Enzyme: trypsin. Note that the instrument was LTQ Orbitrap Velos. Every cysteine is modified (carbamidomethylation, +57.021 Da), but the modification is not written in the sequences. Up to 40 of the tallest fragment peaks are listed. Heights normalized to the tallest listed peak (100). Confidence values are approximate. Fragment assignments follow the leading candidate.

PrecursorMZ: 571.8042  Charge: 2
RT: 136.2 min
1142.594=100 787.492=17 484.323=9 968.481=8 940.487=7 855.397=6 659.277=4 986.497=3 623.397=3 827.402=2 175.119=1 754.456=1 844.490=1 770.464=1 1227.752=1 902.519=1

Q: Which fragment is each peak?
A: 175.119 (y1+), 484.323 (y4+), 787.492 (y6+), 902.519 (y7+), 659.277 (b5+), 855.397 (b7+), 968.481 (b8+), 623.397 (y5-NH3+), 770.464 (y6-NH3+), 827.402 (a7+), 940.487 (a8+), 1142.594 (parent+)

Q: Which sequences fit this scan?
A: [-17.0265]-QEDFRPVLR [very likely]

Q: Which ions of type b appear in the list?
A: b5, b7 and b8.

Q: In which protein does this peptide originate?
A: EF-hand domain-containing protein (LOC112278804, A0A2K1L026), residues 267 to 275.

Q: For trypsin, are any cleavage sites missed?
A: Missed cleavages: none.